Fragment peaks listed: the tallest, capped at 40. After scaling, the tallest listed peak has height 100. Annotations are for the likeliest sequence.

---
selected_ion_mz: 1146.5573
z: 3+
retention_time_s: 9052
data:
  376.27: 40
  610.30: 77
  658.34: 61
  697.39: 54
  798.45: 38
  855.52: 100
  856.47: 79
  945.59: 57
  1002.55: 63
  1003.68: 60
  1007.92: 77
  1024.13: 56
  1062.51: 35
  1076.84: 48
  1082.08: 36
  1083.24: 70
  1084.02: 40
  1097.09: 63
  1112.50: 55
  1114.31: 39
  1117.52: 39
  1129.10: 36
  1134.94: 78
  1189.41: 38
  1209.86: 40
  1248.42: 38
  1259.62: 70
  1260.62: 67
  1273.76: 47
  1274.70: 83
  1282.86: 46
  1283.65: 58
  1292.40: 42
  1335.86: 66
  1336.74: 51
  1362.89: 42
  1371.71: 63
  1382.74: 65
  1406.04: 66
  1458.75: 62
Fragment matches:
y1 +K(tmt)	376.27
y3 +SF	610.30
y4 +S	697.39
y5 +T	798.45
y6 +G	855.52
y7 +F	1002.55
y9 +EQ	1259.62
y18 2+	1083.24
y20 2+ +VL	1189.41
b23 2+	1292.40
y9 isotope	1260.62
Proposed sequence: EESFRDPAEVLGTGAEVDYLEQFGTSSFK(tmt), probability 90%
Molecular formula: C150[13C]4H230N35[15N]O53 | Monoisotopic mass: 3436.6514 Da | Precursor error: -0.4 ppm | Cleavages seen: 9 of 28 | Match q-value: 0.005 | Protein's organism: Homo sapiens | Residues whose order the peaks leave open: E1-E9, V10-L11, G12-L20, E21-Q22, S27-F28

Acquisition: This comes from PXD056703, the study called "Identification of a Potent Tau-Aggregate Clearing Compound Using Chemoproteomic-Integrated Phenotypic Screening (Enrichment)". Sample source (organism): Homo sapiens. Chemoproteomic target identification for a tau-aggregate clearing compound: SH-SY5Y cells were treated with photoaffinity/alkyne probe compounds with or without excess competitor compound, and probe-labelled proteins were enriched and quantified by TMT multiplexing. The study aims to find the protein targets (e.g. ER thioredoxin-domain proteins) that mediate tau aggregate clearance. Digestion was done with trypsin. Fragmentation: CID; instrument: Orbitrap Fusion Lumos. Low-resolution MS/MS; allow 0.5 m/z on fragment masses.